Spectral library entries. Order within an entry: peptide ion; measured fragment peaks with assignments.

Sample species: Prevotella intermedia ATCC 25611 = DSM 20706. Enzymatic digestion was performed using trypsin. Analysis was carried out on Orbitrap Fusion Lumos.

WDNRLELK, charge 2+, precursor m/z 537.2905
84.081 <22> imm. K-17
86.097 <86> imm. L/I
110.072 <11>
129.103 <69> y1-18
130.066 <10>
130.087 <43> y1-17
132.082 <12>
147.114 <73> y1
158.061 <12>
159.093 <66> imm. W
170.061 <13>
171.114 <8>
175.120 <8>
199.182 <67>
227.177 <12>
242.188 <9> y2-18
260.199 <56> y2
285.090 <8>
386.741 <47> y6^2
399.186 <12> b6-17^2
416.218 <12>
473.240 <22>
513.283 <23> int(NRLE)
514.322 <9>
514.784 <9>
528.782 <40> prec-17^2
572.263 <10> b4
574.289 <18>
626.368 <12>
628.311 <8>
673.357 <10>
685.346 <9> b5
772.475 <22> y6
786.397 <24> a6
797.365 <12> b6-17
814.392 <100> b6
845.408 <58>
887.503 <37> y7
899.490 <21>
927.477 <34> b7
Estimated confidence: secure, 99%